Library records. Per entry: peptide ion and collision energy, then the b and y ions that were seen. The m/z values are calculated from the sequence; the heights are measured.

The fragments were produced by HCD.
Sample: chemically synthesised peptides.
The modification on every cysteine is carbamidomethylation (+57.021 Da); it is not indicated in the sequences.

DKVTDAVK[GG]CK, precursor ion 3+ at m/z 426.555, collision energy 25
549.281 100 [y3]
630.309 58 [b6]
307.143 32 [y2]
559.272 28 [b5]
648.350 15 [y4]
324.679 10 [y4++]
729.378 8 [b7]
275.144 7 [y3++]
244.129 6 [b2]
360.197 6 [y5++]
343.198 5 [b3]
147.113 4 [y1]
444.245 4 [b4]
719.387 4 [y5]
834.414 4 [y6]
280.140 3 [b5++]
315.658 3 [b6++]
486.261 3 [b8++]
517.769 3 [y8++]
365.193 2 [b7++]
468.234 2 [y7++]
581.816 2 [y9++]

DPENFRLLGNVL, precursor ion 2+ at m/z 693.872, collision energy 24
578.791 100 [b10++]
628.325 97 [b11++]
1156.575 42 [b10]
985.510 36 [b8]
231.170 20 [y2]
402.235 11 [y4]
342.130 10 [b3]
872.426 10 [b7]
1045.615 10 [y9]
1042.532 9 [b9]
456.173 7 [b4]
636.359 7 [y11++]
784.504 7 [y7]
931.572 7 [y8]
213.087 6 [b2]
493.259 6 [b8++]
603.241 6 [b5]
1255.643 6 [b11]
515.319 5 [y5]
521.769 5 [b9++]
759.342 5 [b6]
132.102 4 [y1]
1174.658 4 [y10]
345.213 3 [y3]
436.717 1 [b7++]

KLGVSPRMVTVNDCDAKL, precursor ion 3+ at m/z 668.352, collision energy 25
881.435 100 [y16++]
937.977 67 [y17++]
836.911 58 [b15++]
872.429 50 [b16++]
331.234 25 [y3]
260.197 17 [y2]
699.382 17 [b13++]
803.390 17 [y14++]
242.186 8 [b2]

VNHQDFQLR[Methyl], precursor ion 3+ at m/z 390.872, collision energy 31
430.277 100 [y3]
302.219 99 [y2]
189.135 72 [y1]
820.431 50 [y6]
577.346 42 [y4]
594.263 41 [b5]
692.373 35 [y5]
479.236 31 [b4]
351.178 25 [b3]
297.635 14 [b5++]
536.270 8 [y8++]
741.331 6 [b6]
214.119 2 [b2]
240.122 2 [b4++]
151.613 1 [y2++]
410.719 1 [y6++]

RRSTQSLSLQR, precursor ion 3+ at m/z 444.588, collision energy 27
579.323 100 [b10++]
503.294 72 [y4]
175.119 66 [y1]
515.294 66 [b9++]
458.752 32 [b8++]
588.328 30 [y10++]
703.410 29 [y6]
501.289 27 [b4]
616.378 20 [y5]
358.694 17 [b6++]
416.262 16 [y3]
303.178 14 [y2]
415.236 9 [b7++]
315.178 8 [b5++]
932.516 8 [y8]
157.108 6 [b2++]
251.148 4 [b4++]

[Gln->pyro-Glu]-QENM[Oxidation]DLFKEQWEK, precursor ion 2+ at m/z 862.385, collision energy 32
617.187 100 [b5]
355.125 64 [b3]
147.113 50 [y1]
994.499 49 [y7]
847.431 47 [y6]
719.336 45 [y5]
462.235 38 [y3]
276.155 34 [y2]
502.160 28 [b4]
590.293 23 [y4]
730.271 21 [b6]
1107.583 21 [y8]
1222.610 13 [y9]
241.082 12 [b2]
1262.536 12 [b10]
1134.477 8 [b9]
554.295 6 [y8++]
742.348 4 [y11++]
497.753 3 [y7++]
611.809 3 [y9++]
877.340 3 [b7]
1448.615 3 [b11]

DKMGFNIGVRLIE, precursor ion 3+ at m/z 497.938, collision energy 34
686.420 100 [y6]
148.060 48 [y1]
693.302 26 [b6]
629.398 17 [y5]
530.330 12 [y4]
579.260 9 [b5]
616.334 9 [b11++]
244.129 8 [b2]
559.792 8 [b10++]
799.504 8 [y7]
261.145 7 [y2]
375.170 5 [b3]
347.155 4 [b6++]
432.191 4 [b4]
672.876 2 [b12++]

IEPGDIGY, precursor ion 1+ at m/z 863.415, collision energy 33
621.288 100 [y6]
239.103 6 [y2]
243.134 6 [b2]
625.319 6 [b6]
352.187 5 [y3]
512.235 4 [b5]
182.081 2 [y1]
467.214 2 [y4]

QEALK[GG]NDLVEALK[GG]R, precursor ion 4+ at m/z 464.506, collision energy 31
730.421 100 [y5]
601.378 77 [y4]
417.257 53 [y2]
530.341 47 [y3]
829.489 24 [y6]
175.119 23 [y1]
442.230 13 [b4]
329.146 11 [b3]
258.108 10 [b2]
415.248 10 [y6++]
457.222 8 [b7++]
684.367 7 [b5]
265.674 6 [y3++]
301.193 6 [y4++]
529.304 4 [y8++]
342.687 3 [b5++]
513.764 3 [b8++]
563.299 3 [b9++]
942.573 3 [y7]
209.132 2 [y2++]
365.714 2 [y5++]
471.790 2 [y7++]
707.394 2 [y10++]
913.437 2 [b7]
798.410 1 [b6]
1026.521 1 [b8]

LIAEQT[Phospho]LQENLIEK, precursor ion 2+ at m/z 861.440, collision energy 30
227.175 100 [b2]
873.468 98 [y7]
745.409 66 [y6]
986.552 55 [y8]
276.155 54 [y2]
298.213 43 [b3]
389.239 39 [y3]
616.366 39 [y5]
147.113 30 [y1]
1495.704 24 [y12]
427.255 23 [b4]
502.324 18 [y4]
1167.566 17 [y9]
555.314 13 [b5]
748.356 12 [y12++]
1220.556 8 [b10]
712.837 6 [y11++]
804.898 6 [y13++]
977.470 6 [b8]
1106.513 5 [b9]

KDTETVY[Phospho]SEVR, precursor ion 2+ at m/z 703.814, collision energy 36
933.408 100 [y7]
1163.498 65 [y9]
274.187 57 [y2]
733.292 55 [y5]
1278.525 51 [y10]
832.360 46 [y6]
175.119 41 [y1]
244.129 40 [b2]
1062.450 22 [y8]
490.262 16 [y4]
345.177 13 [b3]
474.219 9 [b4]
403.230 5 [y3]
674.336 5 [b6]
1133.440 4 [b9]
575.267 3 [b5]
467.208 2 [y7++]
917.365 1 [b7]

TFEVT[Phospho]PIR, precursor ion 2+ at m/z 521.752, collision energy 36
385.256 100 [y3]
249.123 65 [b2]
175.119 55 [y1]
378.166 12 [b3]
665.338 12 [y5]
794.381 10 [y6]
288.203 6 [y2]